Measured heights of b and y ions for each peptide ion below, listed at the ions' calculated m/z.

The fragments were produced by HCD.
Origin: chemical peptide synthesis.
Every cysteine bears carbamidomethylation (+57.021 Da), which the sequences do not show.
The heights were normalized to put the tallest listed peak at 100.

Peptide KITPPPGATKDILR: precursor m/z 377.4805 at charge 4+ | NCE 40
343.234[100%] <b3>; 175.119[91%] <y1>; 516.314[87%] <y4>; 401.287[76%] <y3>; 873.515[58%] <y8>; 644.409[44%] <y5>; 440.287[33%] <b4>; 745.457[33%] <y6>;
437.261[26%] <y8 2+>; 485.788[25%] <y9 2+>; 288.203[18%] <y2>; 816.494[17%] <y7>; 373.232[13%] <y6 2+>; 242.186[11%] <b2>; 322.708[9%] <y5 2+>; 408.751[7%] <y7 2+>;
970.568[4%] <y9>; 534.314[4%] <y10 2+>; 537.340[3%] <b5>; 610.356[2%] <b12 2+>; 269.173[1%] <b5 2+>

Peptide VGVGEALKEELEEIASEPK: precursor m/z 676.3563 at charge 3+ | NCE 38
244.166[100%] <y2>; 531.277[33%] <y5>; 157.097[27%] <b2>; 460.240[19%] <y4>; 147.113[18%] <y1>; 773.404[18%] <y7>; 1273.616[15%] <y11>; 644.361[15%] <y6>;
902.447[14%] <y8>; 256.166[13%] <b3>; 1012.531[12%] <b10>; 886.452[11%] <y16 2+>; 964.497[10%] <y18 2+>; 1144.573[9%] <y10>; 701.359[8%] <y12 2+>; 1015.531[7%] <y9>;
313.187[7%] <b4>; 1401.711[7%] <y12>; 626.351[6%] <b7>; 784.414[4%] <b15 2+>; 373.208[4%] <y3>; 506.769[4%] <b10 2+>; 692.354[4%] <b13 2+>

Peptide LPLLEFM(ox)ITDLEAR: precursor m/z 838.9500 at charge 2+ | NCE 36
211.144[100%] <b2>; 324.228[61%] <b3>; 488.283[43%] <y4>; 704.357[33%] <y6>; 817.441[33%] <y7>; 246.156[30%] <y2>; 1111.545[18%] <y9>; 1240.588[17%] <y10>;
175.119[13%] <y1>; 603.310[11%] <y5>; 1353.672[11%] <y11>; 964.477[11%] <y8>; 437.312[11%] <b4>; 566.355[8%] <b5>; 375.199[6%] <y3>; 1466.756[4%] <y12>;
782.408[4%] <y13 2+>; 860.459[3%] <b7>; 713.423[3%] <b6>; 556.276[2%] <y9 2+>

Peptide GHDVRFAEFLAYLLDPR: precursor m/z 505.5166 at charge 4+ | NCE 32
272.172[100%] <y2>; 530.254[50%] <b9 2+>; 622.315[44%] <b11 2+>; 500.283[37%] <y4>; 586.796[36%] <b10 2+>; 613.367[18%] <y5>; 456.720[16%] <b8 2+>; 387.199[13%] <y3>;
1059.501[12%] <b9>; 912.432[8%] <b8>; 175.119[8%] <y1>; 1243.622[8%] <b11>; 776.430[7%] <y6>; 703.846[5%] <b12 2+>; 195.088[4%] <b2>; 1172.585[3%] <b10>;
392.198[2%] <b7 2+>; 307.187[2%] <y5 2+>; 250.645[2%] <y4 2+>; 847.467[1%] <y7>; 310.115[1%] <b3>; 783.390[1%] <b7>; 565.284[1%] <b5>; 507.261[1%] <b13 3+>;
1406.685[1%] <b12>; 760.388[1%] <b13 2+>; 388.719[1%] <y6 2+>; 136.589[1%] <y2 2+>

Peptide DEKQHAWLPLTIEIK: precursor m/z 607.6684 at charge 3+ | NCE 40
813.508[100%] <y7>; 260.197[62%] <y2>; 603.371[61%] <y5>; 147.113[60%] <y1>; 709.326[53%] <b6>; 407.258[52%] <y7 2+>; 319.648[37%] <b5 2+>; 389.239[28%] <y3>;
502.324[28%] <y4>; 716.455[26%] <y6>; 448.206[23%] <b7 2+>; 245.077[23%] <b2>; 355.167[21%] <b6 2+>; 638.289[20%] <b5>; 1008.490[18%] <b8>; 895.406[17%] <b7>;
501.230[14%] <b4>; 187.090[11%] <b3 2+>; 504.749[11%] <b8 2+>; 926.592[10%] <y8>; 373.172[7%] <b3>; 553.275[4%] <b9 2+>

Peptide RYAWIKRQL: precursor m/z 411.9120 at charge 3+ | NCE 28
544.357[100%] <y4>; 577.288[76%] <b4>; 391.209[48%] <b3>; 657.441[32%] <y5>; 416.262[25%] <y3>; 132.102[11%] <y1>; 690.372[9%] <b5>; 289.148[9%] <b4 2+>;
272.682[8%] <y4 2+>; 487.788[7%] <b7 2+>; 320.172[7%] <b2>; 329.224[6%] <y5 2+>; 551.817[4%] <b8 2+>; 422.264[2%] <y6 2+>; 539.314[2%] <y8 2+>; 818.467[1%] <b6>;
457.782[1%] <y7 2+>; 260.160[1%] <y2>

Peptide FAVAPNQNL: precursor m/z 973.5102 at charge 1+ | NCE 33
585.299[100%] <y5>; 219.113[45%] <b2>; 318.181[41%] <b3>; 656.336[30%] <y6>; 374.203[22%] <y3>; 488.246[12%] <y4>; 389.218[10%] <b4>; 246.145[5%] <y2>;
132.102[5%] <y1>; 600.314[3%] <b6>; 728.373[3%] <b7>

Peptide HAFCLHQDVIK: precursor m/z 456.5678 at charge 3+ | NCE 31
505.219[100%] <b8 2+>; 554.753[34%] <b9 2+>; 147.113[33%] <y1>; 209.103[16%] <b2>; 629.286[11%] <b5>; 447.706[11%] <b7 2+>; 739.410[10%] <y6>; 383.676[9%] <b6 2+>;
615.819[9%] <y10 2+>; 602.351[8%] <y5>; 766.345[8%] <b6>; 580.300[7%] <y9 2+>; 260.197[7%] <y2>; 516.202[5%] <b4>; 359.265[5%] <y3>; 474.292[4%] <y4>;
506.766[4%] <y8 2+>; 356.172[3%] <b3>; 611.295[3%] <b10 2+>; 370.208[2%] <y6 2+>; 852.494[2%] <y7>; 1108.499[2%] <b9>; 1012.524[2%] <y8>